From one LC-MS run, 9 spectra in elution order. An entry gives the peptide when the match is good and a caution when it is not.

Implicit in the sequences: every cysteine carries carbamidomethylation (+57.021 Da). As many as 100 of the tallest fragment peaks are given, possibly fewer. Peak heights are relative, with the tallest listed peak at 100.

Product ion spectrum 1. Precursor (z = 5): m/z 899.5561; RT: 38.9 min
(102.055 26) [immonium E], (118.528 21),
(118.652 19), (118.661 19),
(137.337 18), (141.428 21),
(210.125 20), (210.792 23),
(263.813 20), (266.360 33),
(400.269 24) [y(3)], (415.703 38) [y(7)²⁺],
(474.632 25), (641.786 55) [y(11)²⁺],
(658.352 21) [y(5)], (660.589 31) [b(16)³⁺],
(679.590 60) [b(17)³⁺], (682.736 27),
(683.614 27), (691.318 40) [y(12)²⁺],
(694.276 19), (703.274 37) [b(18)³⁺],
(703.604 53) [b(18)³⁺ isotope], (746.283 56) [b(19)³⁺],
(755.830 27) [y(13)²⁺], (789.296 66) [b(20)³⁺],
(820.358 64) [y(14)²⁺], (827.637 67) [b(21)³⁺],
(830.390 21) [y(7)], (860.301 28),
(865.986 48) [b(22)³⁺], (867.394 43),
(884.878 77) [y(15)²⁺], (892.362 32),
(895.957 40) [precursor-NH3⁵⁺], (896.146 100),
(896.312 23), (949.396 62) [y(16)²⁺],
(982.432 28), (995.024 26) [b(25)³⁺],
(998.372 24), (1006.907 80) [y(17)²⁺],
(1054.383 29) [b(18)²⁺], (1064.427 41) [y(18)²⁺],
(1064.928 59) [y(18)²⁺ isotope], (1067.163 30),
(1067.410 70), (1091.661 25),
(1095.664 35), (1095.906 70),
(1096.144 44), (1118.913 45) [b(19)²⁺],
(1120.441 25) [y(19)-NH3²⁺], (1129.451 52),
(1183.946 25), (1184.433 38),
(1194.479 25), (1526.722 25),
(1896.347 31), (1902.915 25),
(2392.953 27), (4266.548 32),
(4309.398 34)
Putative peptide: IDDEEHDNEEDRTHEN[Deamidated]GAEEDDEEEEVHAEDGDEEKPR as its M+1 isotope (0.75); alternatively IDDEEHDN[Deamidated]EEDRTHENGAEEDDEEEEVHAEDGDEEKPR as its M+1 isotope (0.15)

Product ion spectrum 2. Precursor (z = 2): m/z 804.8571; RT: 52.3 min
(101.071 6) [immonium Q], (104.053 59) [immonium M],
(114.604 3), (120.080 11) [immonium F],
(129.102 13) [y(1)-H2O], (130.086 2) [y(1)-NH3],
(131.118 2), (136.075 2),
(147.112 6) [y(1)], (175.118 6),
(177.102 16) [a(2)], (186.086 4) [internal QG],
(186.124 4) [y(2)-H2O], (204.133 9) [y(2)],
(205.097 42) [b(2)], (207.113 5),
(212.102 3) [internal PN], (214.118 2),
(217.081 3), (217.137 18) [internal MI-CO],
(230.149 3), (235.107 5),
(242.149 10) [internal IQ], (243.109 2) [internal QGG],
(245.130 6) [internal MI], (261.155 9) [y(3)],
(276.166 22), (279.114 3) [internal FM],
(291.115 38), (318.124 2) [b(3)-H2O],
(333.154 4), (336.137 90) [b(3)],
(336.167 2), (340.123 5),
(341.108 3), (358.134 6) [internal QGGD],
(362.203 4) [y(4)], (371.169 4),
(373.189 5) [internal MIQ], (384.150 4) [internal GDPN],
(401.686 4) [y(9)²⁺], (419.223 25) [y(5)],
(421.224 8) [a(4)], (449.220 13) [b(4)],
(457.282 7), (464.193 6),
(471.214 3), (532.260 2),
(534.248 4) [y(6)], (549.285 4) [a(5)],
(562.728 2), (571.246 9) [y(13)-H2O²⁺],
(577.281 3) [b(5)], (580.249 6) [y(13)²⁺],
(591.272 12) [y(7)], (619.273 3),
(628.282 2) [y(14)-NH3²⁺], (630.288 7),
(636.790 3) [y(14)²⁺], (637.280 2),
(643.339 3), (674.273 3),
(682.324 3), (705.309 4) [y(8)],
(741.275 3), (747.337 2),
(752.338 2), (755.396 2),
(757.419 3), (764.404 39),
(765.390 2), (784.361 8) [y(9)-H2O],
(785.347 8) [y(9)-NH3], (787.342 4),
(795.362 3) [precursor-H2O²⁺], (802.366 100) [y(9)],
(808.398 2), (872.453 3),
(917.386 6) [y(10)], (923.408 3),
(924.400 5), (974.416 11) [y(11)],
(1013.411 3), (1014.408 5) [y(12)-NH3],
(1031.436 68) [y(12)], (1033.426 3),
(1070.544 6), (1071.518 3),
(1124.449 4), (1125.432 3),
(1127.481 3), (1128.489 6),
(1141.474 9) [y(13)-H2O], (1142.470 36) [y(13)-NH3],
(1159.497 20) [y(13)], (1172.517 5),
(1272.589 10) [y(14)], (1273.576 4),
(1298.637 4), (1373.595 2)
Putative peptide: GFMIQGGDPNGDGTGGK as its M+1 isotope (0.90)

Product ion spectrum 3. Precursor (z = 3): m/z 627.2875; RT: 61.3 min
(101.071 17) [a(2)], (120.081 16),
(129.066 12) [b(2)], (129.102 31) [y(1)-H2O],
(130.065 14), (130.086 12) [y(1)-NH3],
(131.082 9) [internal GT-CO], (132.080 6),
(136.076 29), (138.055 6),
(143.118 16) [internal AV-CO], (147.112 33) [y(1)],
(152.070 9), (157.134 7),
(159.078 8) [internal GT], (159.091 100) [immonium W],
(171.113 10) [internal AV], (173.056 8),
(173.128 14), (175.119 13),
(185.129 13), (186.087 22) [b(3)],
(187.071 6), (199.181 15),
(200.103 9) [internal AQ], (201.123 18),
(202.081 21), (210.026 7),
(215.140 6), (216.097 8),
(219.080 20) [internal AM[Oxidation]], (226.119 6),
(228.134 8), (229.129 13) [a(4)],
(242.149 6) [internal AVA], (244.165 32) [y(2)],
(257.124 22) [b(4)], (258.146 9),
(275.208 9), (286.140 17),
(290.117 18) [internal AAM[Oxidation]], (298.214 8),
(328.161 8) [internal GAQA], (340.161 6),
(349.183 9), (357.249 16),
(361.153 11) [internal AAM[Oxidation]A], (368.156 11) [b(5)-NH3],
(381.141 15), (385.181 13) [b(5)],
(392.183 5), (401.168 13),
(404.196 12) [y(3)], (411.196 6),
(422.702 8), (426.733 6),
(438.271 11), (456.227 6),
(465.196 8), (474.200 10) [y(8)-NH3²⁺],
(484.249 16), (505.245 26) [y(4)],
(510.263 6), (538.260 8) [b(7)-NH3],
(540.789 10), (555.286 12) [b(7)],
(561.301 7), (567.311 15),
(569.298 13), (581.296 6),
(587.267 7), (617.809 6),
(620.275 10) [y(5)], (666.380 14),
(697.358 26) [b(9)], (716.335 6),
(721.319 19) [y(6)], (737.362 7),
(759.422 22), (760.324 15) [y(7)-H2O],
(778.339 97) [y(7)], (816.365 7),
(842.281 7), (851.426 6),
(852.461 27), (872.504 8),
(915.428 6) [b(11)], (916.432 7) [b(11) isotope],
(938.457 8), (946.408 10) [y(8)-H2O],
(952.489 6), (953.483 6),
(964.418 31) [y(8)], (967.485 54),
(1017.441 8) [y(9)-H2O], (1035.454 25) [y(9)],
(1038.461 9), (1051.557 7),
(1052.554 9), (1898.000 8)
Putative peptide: AGGAQAVAAM[Oxidation]AWGTDTCPK as its M+1 isotope (0.99)

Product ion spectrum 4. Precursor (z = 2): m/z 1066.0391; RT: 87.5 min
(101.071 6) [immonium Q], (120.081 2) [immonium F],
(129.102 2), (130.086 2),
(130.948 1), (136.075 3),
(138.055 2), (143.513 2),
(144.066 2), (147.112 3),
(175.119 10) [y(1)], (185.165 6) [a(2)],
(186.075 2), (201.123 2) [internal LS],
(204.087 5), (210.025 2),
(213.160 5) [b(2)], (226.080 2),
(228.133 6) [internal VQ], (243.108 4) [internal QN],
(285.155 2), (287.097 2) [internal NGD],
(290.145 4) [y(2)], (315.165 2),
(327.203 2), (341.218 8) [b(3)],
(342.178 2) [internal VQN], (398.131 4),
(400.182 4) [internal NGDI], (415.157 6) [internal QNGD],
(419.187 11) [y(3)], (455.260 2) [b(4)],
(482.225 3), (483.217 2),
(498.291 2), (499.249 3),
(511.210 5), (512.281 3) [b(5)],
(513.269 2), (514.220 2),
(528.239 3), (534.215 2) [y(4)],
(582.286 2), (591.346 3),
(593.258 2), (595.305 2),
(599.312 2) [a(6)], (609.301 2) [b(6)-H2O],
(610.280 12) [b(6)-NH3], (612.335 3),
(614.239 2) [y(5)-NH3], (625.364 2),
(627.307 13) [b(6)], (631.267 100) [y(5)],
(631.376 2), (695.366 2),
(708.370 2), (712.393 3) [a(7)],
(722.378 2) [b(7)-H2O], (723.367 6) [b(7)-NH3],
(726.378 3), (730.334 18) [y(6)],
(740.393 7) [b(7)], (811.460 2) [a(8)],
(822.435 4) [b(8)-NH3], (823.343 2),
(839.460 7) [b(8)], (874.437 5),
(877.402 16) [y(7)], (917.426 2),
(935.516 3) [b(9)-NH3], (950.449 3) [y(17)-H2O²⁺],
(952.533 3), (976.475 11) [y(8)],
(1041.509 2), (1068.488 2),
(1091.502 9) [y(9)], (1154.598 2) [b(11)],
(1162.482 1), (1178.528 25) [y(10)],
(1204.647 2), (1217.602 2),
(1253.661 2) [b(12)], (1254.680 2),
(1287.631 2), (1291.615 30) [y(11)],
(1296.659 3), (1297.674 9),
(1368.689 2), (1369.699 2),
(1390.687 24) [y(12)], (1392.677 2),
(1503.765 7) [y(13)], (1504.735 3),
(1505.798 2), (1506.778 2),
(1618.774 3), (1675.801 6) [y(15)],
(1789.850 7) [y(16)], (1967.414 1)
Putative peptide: IVQNGDIVLSDVFVPDEDR as its M+1 isotope (0.99)

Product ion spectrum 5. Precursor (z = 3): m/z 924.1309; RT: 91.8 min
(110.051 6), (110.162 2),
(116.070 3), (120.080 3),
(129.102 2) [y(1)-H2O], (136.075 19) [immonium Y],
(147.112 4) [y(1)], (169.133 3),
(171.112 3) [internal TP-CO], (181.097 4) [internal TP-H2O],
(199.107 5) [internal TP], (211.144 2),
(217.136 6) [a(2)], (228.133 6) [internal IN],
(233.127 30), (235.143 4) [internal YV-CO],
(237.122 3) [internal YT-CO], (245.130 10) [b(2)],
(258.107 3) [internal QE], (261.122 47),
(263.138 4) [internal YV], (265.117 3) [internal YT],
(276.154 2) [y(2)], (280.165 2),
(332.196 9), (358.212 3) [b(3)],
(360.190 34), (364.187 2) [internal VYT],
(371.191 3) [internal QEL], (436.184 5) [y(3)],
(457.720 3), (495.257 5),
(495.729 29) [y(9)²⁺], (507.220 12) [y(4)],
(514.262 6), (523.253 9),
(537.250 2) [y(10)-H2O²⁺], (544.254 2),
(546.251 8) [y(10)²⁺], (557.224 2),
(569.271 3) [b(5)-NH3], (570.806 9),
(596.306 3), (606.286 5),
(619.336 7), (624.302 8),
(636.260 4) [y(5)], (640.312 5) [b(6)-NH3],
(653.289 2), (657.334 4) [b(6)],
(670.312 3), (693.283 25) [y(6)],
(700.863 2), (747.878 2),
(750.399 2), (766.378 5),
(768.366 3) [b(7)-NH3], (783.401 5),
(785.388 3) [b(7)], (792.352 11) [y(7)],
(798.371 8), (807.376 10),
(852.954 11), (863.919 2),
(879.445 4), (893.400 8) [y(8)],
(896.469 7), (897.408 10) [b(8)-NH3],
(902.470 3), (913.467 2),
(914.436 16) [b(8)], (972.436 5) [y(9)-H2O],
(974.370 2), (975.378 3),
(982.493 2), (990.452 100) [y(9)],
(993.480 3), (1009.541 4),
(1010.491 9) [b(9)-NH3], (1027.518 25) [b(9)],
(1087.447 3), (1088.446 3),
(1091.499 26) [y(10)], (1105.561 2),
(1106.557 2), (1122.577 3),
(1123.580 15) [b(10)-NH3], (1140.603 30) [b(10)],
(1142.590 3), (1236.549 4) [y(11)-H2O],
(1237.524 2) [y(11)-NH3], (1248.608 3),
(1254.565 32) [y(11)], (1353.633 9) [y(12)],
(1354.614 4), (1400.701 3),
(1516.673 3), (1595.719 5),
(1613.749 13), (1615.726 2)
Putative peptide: LMINNAQELLP[Oxidation]YVYTPTVGEACEK as its M+1 isotope (0.90)

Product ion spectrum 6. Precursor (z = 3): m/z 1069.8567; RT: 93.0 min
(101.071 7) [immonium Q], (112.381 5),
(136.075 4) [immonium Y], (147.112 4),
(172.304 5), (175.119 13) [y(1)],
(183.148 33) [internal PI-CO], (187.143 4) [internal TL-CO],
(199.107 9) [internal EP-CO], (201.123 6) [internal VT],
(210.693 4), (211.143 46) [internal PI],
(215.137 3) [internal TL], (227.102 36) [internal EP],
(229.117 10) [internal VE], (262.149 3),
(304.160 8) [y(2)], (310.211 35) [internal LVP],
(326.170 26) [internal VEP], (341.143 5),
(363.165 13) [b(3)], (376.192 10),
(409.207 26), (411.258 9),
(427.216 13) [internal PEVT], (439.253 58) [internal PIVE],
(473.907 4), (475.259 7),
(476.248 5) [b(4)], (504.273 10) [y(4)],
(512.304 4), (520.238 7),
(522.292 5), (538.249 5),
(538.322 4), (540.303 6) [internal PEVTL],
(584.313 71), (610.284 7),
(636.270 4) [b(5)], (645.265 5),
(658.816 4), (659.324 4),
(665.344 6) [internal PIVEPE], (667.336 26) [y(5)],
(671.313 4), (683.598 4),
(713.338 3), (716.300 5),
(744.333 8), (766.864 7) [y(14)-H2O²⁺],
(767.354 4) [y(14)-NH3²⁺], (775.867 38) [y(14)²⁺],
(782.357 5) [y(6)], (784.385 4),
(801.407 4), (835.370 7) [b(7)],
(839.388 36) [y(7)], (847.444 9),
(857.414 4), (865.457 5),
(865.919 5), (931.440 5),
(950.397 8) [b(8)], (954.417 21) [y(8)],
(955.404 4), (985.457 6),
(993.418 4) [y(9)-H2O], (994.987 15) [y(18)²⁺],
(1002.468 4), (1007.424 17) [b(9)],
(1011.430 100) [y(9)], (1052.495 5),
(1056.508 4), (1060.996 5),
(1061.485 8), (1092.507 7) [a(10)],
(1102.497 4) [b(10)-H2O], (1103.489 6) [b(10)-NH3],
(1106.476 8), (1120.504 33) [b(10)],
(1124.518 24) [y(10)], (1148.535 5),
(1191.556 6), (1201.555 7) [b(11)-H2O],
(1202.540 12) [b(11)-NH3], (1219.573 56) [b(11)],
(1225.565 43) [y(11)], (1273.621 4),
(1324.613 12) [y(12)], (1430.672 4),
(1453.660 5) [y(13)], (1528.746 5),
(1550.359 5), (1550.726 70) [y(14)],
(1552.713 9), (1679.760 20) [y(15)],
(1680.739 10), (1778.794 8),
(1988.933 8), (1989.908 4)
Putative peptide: YAQICQAN[Deamidated]GLVPIVEPEVTLGDGDYSIER (0.98)

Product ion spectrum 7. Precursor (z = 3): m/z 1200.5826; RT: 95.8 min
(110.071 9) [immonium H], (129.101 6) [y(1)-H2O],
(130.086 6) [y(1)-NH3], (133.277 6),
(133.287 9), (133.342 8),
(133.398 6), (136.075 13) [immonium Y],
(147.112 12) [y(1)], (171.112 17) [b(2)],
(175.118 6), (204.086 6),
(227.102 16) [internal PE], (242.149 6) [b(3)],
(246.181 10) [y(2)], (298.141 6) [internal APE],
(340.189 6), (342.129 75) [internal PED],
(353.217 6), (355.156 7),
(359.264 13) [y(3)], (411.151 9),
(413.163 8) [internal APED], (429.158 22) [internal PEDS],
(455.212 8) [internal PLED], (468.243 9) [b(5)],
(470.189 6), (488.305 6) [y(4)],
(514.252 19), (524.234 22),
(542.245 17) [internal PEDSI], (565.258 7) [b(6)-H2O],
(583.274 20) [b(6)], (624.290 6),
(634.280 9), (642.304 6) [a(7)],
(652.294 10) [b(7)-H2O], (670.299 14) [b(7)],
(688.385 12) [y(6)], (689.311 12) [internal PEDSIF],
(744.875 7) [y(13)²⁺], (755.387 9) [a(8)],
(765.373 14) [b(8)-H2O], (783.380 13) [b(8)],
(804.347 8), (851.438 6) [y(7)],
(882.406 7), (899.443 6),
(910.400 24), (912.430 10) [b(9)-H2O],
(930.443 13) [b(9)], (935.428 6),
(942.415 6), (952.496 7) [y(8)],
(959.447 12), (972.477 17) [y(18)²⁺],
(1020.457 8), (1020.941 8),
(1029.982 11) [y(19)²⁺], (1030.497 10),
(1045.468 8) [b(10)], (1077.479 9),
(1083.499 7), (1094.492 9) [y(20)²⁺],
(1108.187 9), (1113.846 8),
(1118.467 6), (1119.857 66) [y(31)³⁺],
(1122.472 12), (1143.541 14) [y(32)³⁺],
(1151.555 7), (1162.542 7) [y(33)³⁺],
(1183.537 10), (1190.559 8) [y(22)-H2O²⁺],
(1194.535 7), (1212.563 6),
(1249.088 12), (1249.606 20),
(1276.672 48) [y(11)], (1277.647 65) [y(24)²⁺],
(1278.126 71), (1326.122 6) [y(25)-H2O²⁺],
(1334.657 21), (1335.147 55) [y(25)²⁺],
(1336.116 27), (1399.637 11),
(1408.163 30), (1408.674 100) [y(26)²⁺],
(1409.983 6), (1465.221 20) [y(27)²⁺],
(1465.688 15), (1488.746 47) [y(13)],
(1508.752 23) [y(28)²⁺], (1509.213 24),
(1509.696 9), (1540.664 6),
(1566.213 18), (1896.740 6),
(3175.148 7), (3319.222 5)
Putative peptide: LGAPEDSIFN[Deamidated]GVPLEDFGGGHPDPNLTYAEELVK as its M+1 isotope (0.90)

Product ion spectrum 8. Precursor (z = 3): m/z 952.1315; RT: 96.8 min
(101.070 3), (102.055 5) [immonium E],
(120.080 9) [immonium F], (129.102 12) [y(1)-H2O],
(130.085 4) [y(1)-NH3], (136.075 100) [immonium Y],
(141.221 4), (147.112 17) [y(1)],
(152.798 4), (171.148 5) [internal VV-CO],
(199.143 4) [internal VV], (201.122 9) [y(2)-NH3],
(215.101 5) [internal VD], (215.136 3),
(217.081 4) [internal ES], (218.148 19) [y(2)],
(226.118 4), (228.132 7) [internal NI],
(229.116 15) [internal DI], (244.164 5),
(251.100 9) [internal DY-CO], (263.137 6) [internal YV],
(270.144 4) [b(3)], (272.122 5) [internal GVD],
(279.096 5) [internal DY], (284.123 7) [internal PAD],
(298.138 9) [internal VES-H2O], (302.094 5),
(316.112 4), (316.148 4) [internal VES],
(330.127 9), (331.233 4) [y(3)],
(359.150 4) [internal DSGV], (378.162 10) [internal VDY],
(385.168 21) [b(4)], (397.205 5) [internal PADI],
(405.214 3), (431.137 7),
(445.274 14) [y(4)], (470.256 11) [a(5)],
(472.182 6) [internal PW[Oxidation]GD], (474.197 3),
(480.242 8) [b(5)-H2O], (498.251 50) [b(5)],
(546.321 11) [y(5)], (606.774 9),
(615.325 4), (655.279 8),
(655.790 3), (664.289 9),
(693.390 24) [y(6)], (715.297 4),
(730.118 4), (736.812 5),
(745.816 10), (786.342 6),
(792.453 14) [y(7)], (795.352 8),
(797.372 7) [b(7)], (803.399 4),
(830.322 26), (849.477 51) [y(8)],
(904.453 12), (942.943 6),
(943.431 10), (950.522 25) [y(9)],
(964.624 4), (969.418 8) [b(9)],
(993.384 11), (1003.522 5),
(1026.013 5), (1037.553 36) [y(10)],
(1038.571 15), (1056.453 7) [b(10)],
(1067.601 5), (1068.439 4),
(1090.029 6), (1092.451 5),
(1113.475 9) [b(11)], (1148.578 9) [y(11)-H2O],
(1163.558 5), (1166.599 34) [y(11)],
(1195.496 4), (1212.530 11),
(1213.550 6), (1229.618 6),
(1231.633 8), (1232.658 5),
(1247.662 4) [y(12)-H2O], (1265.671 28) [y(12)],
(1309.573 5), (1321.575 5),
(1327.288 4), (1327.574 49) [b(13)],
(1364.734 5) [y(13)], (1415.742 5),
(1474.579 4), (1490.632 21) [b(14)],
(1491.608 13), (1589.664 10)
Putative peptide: TPADIPW[Oxidation]GDSGVDYVVESTGVFTNIAK (0.70); alternatively TPADIP[Oxidation]WGDSGVDYVVESTGVFTNIAK (0.05); alternatively other (0.25)
These differ only in where the modification sits.

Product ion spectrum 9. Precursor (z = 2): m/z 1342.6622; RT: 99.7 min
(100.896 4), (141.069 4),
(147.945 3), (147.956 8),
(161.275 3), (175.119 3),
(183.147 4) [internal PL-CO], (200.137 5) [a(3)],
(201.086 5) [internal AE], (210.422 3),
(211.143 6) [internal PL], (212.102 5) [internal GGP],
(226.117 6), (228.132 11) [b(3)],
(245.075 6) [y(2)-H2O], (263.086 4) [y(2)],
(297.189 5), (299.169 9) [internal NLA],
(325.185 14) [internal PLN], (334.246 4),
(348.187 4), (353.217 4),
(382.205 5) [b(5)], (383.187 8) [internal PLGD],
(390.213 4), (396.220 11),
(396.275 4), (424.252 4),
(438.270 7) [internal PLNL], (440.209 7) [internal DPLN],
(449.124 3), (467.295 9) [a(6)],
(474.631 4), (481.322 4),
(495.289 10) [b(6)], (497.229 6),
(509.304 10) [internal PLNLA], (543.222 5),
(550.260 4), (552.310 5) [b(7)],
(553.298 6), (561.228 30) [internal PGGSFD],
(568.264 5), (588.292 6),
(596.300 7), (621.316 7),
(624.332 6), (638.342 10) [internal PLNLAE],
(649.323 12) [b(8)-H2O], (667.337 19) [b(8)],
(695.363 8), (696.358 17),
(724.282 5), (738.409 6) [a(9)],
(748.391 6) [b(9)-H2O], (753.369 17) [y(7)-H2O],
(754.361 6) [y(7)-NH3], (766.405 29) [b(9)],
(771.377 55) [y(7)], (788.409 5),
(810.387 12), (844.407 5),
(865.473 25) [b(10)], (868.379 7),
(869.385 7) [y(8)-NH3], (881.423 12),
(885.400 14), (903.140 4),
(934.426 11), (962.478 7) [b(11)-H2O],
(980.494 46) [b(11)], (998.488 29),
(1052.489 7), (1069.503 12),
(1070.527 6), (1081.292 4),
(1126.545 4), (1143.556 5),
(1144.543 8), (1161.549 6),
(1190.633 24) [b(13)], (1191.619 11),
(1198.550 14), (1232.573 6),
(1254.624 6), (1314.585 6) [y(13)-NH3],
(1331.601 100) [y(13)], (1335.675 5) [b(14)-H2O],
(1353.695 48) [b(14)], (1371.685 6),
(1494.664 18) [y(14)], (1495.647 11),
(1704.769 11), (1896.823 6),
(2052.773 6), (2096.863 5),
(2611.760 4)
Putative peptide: VAGGPLGDVVDPIYPGGSFDPLNLAED (0.90)

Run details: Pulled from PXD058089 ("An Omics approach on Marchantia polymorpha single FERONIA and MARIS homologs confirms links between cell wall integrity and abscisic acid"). The origin of the sample is Marchantia polymorpha. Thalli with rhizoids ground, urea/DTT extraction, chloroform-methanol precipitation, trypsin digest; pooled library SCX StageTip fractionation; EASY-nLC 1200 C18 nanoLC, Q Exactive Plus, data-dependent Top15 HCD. Conditions of this sample: run type: fraction series; material: thallus with rhizoids; pooled conditions: Tak-1, Tak-2, Mpfer-1, Mpmri-1; extract: strong cation exchange fractionation; fraction: SCX fraction 5. For digestion, trypsin was used. Which instrument and fragmentation? Q Exactive Plus and HCD.